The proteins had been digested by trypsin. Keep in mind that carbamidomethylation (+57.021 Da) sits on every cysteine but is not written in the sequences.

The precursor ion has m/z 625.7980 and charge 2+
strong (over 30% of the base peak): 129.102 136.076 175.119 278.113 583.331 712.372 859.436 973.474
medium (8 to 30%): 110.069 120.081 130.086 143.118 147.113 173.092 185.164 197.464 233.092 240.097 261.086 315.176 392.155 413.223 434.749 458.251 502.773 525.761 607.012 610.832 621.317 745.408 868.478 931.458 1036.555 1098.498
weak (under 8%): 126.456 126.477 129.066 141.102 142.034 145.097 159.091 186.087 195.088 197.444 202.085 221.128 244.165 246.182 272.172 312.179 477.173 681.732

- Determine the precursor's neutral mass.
  It comes to 1249.581 Da, via (m/z − 1.00728) × 2.

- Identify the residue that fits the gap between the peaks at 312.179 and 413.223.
  Delta = 101.044; match: threonine (T) (residue mass 101.048).

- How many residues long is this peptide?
  The peptide is 10 residues long.

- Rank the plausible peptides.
  * YNNFEGLTHR | 0.99

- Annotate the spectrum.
  110.069 imm. H; 120.081 imm. F; 136.076 imm. Y; 175.119 y1; 261.086 b2-NH3; 278.113 b2; 312.179 y2; 392.155 b3; 413.223 y3; 583.331 y5; 712.372 y6; 859.436 y7; 973.474 y8